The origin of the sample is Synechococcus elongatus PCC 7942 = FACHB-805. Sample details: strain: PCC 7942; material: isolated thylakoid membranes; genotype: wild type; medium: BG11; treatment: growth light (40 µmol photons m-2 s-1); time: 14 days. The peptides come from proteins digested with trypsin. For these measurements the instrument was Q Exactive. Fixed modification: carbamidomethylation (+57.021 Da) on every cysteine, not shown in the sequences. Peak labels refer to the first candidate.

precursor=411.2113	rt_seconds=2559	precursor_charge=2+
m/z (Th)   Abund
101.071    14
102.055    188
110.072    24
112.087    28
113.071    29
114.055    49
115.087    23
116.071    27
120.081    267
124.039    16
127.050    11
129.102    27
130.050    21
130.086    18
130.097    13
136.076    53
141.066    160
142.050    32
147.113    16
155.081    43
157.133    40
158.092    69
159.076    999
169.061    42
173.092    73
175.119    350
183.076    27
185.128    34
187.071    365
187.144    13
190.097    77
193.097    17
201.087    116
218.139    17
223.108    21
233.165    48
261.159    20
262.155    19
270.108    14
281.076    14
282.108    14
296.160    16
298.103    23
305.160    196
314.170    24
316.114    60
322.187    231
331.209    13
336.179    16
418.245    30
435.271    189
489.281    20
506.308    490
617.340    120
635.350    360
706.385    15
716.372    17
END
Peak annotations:
- Imm-E, 102.06
- Imm-R-NH3, 112.09
- Imm-F, 120.08
- int. AL-CO, 157.13
- y1-NH3, 158.09
- a2, 159.08
- b2-H2O, 169.06
- int. AE-CO, 173.09
- y1, 175.12
- int. AE-H2O, 183.08
- int. AL, 185.13
- b2, 187.07
- int. AE, 201.09
- int. LF-CO, 233.17
- int. LF, 261.16
- int. EAL-H2O, 296.16
- b3-H2O, 298.10
- y2-NH3, 305.16
- int. EAL, 314.17
- b3, 316.11
- y2, 322.19
- y3-NH3, 418.25
- y3, 435.27
- y4-NH3, 489.28
- y4, 506.31
- y5-H2O, 617.34
- y5, 635.35
- y6, 706.39
What it could be:
#1 DAEALFR, 99%
Formula: C36H56N10O12; Calculated monoisotopic mass: 820.4079 Da; Intensity explained: 84%; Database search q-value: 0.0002; Precursor neutral mass: 820.408 Da; Order not shown by the fragments: none